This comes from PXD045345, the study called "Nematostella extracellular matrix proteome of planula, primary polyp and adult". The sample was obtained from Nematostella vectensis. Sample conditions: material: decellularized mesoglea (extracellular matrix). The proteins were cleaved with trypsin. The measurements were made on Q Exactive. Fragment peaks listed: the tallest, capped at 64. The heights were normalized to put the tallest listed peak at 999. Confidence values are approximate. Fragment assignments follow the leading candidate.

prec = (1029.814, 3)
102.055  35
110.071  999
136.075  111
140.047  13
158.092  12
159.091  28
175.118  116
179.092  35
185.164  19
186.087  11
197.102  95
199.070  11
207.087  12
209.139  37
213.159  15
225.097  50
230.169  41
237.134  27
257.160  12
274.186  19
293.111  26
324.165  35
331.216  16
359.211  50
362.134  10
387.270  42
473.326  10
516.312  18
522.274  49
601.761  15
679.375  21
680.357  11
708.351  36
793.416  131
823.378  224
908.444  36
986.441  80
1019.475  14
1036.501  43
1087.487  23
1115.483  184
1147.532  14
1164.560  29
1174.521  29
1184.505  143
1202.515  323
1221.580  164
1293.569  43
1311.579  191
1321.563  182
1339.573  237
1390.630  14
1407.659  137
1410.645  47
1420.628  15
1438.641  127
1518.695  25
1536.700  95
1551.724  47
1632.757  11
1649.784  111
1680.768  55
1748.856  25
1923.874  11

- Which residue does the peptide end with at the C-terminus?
  Residue: arginine (R).

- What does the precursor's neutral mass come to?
  (m/z − 1.00728) × 3 = 3086.420 Da.

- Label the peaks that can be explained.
  102.055 -> E immonium; 110.071 -> H immonium; 136.075 -> Y immonium; 158.092 -> y_1-NH3; 159.091 -> W immonium; 175.118 -> y_1; 185.164 -> VI-CO internal; 186.087 -> GQ internal; 197.102 -> SH-CO internal; 207.087 -> SH-H2O internal; 209.139 -> HV-CO internal; 213.159 -> VI internal; 225.097 -> SH internal; 230.169 -> cleaved tag; 237.134 -> HV internal; 257.160 -> y_2-NH3; 274.186 -> y_2; 293.111 -> YE internal; 324.165 -> SHV internal; 331.216 -> a_1; 359.211 -> b_1; 387.270 -> y_3; 516.312 -> y_4; 522.274 -> b_2; 679.375 -> y_5; 680.357 -> a_3; 708.351 -> b_3; 793.416 -> y_6; 823.378 -> b_4; 908.444 -> y_7; 986.441 -> b_5; 1019.475 -> y_8-NH3; 1036.501 -> y_8; 1087.487 -> a_6; 1115.483 -> b_6; 1147.532 -> y_9-NH3; 1164.560 -> y_9; 1174.521 -> a_7; 1184.505 -> b_7-H2O; 1202.515 -> b_7; 1221.580 -> y_10; 1311.579 -> a_8; 1321.563 -> b_8-H2O; 1339.573 -> b_8; 1390.630 -> y_11-NH3; 1407.659 -> y_11; 1410.645 -> a_9; 1420.628 -> b_9-H2O; 1438.641 -> b_9; 1518.695 -> y_12-H2O; 1536.700 -> y_12; 1551.724 -> b_10; 1632.757 -> y_13-NH3; 1649.784 -> y_13; 1680.768 -> b_11; 1748.856 -> y_14; 1923.874 -> b_13

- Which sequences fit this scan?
  (+229.16)-EYWDYESHVIEWGQQDNYELVR
Conf.: 0.99

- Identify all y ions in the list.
  y1, y2, y3, y4, y5, y6, y7, y8, y9, y10, y11, y12, y13 and y14.

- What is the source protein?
  non-specific serine/threonine protein kinase (NEMVEDRAFT_v1g166091, A7S3V6), residues 23 to 44.

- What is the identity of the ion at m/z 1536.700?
  m/z 1536.700 is identified as y_12, representing the last 12 residues (EWGQQDNYELVR), charge 1+.

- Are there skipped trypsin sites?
  The peptide contains none.